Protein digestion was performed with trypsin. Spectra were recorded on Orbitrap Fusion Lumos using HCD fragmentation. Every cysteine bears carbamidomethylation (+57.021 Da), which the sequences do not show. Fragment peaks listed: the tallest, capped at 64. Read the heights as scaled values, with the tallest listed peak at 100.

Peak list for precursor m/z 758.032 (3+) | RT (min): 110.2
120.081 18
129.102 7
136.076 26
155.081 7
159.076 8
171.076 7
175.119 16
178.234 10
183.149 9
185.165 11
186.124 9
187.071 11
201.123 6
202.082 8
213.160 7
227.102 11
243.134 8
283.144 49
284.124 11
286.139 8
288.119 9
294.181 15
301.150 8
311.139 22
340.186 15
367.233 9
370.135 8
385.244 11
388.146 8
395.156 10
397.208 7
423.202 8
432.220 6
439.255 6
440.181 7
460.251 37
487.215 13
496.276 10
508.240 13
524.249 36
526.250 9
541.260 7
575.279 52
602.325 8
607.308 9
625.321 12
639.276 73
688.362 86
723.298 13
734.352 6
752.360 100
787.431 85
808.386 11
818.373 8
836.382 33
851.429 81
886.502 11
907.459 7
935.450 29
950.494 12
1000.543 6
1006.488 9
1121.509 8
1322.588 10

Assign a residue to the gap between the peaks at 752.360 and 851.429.
Gap of 99.069 observed, consistent with residue mass 99.068 for valine (V).

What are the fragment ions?
120.081 imm. F
136.076 imm. Y
155.081 int. GP
159.076 int. EG-CO
175.119 y1
185.165 int. LV-CO
187.071 int. EG
202.082 int. SN
213.160 int. LV
227.102 int. PE
243.134 int. EL
283.144 a2
284.124 int. EGP
286.139 int. VAD
301.150 int. SNV
311.139 b2
340.186 int. PEL
388.146 int. ADSN
397.208 int. GPEL
423.202 y3
439.255 int. PELV
440.181 b3
460.251 y4-CH4SO
524.249 y4
575.279 y5-CH4SO
625.321 int. PELVAD
639.276 y5
688.362 y6-CH4SO
723.298 b6
734.352 y6-H2O
752.360 y6
787.431 y7-CH4SO
808.386 a7
818.373 b7-H2O
836.382 b7
851.429 y7
886.502 y8-CH4SO
907.459 a8
935.450 b8
950.494 y8
1000.543 y9-CH4SO
1006.488 b9
1121.509 b10
1322.588 b12

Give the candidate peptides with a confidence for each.
* FYEGPELVADSNVVLDTTM[Oxidation]R 99%

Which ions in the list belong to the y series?
y1, y3, y4, y5, y6, y7 and y8.

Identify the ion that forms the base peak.
The peak at m/z 752.360 comes from y6, that is, the last 6 residues (LDTTMR), charge 1+.